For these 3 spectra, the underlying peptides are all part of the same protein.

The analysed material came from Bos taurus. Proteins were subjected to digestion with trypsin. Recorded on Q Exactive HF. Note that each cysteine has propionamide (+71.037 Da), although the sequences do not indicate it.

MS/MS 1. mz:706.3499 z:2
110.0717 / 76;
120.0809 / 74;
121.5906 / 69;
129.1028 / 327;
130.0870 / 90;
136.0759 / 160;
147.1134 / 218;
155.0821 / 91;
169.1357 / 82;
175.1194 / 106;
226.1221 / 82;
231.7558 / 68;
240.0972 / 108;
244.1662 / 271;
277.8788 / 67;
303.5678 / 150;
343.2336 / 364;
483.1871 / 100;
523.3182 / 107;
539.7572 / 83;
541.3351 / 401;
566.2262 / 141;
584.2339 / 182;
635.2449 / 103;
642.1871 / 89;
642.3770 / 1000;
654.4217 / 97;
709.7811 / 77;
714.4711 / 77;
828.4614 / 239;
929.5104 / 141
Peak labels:
ion	m/z
y1	147.1134
y3	343.2336
y5	541.3351
y6	654.4217
y7	828.4614
y8	929.5104
b2	240.0972
b4	483.1871
b5	584.2339
y1-18	129.1028
y1-17	130.0870
y5-18	523.3182
b5-18	566.2262
Candidates: {"[Gln->pyro-Glu]-QQDQTCIPTPVK": "99%"}

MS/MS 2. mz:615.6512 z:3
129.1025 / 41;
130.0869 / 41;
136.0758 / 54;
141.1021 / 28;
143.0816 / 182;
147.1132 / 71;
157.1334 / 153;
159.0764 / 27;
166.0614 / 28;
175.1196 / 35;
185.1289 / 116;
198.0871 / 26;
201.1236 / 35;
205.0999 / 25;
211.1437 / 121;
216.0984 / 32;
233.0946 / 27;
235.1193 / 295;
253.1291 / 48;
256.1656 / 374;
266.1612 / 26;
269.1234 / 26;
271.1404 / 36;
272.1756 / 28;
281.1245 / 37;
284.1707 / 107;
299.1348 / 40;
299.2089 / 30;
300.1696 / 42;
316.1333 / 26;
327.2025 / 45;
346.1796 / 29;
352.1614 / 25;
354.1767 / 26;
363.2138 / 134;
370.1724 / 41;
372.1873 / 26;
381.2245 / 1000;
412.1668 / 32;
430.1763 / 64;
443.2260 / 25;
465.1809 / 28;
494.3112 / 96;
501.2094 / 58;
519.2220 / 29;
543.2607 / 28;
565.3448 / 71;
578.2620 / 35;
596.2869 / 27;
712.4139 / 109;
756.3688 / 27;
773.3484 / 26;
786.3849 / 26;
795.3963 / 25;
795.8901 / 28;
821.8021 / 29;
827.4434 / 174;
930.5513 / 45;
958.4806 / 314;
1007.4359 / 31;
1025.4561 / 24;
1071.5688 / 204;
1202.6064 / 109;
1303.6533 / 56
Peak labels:
ion	m/z
y1	147.1132
y2	284.1707
y3	381.2245
y4	494.3112
y5	565.3448
y6	712.4139
y7	827.4434
y8	958.4806
y9	1071.5688
y10	1202.6064
y11	1303.6533
y15^2+	795.3963
b2	143.0816
b3	256.1656
b4	327.2025
y1-18	129.1025
y1-17	130.0869
y2-18	266.1612
y3-18	363.2138
y15-18^2+	786.3849
b9-18	756.3688
a4	299.2089
internal AL-28	157.1334
internal GT	159.0764
internal AL	185.1289
internal GGT-18	198.0871
internal TM-28	205.0999
internal IP	211.1437
internal GGT	216.0984
internal TM	233.0946
internal PH	235.1193
internal TMI	346.1796
internal MDFA	465.1809
Candidates: {"AALAGGTTMIMDFAIPHK": "99%"}

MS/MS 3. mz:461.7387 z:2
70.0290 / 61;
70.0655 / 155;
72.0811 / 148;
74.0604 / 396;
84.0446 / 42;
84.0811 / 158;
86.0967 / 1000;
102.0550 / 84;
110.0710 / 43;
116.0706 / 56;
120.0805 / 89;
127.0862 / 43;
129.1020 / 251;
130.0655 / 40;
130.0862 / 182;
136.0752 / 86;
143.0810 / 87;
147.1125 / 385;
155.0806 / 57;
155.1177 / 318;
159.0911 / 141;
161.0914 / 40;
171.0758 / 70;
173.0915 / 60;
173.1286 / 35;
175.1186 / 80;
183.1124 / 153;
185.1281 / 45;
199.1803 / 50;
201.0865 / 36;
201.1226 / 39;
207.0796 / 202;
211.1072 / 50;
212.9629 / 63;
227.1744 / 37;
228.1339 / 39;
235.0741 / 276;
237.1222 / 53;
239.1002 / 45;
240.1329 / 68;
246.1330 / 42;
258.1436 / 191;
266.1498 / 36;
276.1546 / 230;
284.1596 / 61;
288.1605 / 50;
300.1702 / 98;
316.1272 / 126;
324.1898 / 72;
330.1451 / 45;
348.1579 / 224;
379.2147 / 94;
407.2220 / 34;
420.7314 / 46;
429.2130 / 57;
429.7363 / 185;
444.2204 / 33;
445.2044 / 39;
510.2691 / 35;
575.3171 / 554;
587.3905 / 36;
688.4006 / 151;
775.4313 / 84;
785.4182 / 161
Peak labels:
ion	m/z
y1	147.1125
y2	276.1546
y4	575.3171
y4^2+	288.1605
y5	688.4006
y6	775.4313
b2	235.0741
b3	348.1579
y1-18	129.1020
y1-17	130.0862
y2-18	258.1436
y3-18	444.2204
y3-17	445.2044
y6-18^2+	379.2147
b2-64	171.0758
b3-64	284.1596
b3-18	330.1451
a2	207.0796
precursor-64^2+	429.7363
internal SI-28	173.1286
internal SI-18	183.1124
internal II-28	199.1803
internal SI	201.1226
internal II	227.1744
internal IW	300.1702
internal WE	316.1272
internal IWE	429.2130
immonium E-18	84.0446
immonium K-17	84.0811
immonium L/I	86.0967
immonium E	102.0550
immonium W	159.0911
Candidates: {"M[Oxidation]SIIWEK": "95%"}

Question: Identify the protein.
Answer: Dihydropyrimidinase (DPYS, E1BFN6).

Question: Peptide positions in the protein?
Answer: AALAGGTTMIMDFAIPHK (126-143), MSIIWEK (393-399), QQDQTCIPTPVK (515-526).

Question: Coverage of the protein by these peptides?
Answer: 7% coverage, from 37 of 553 residues.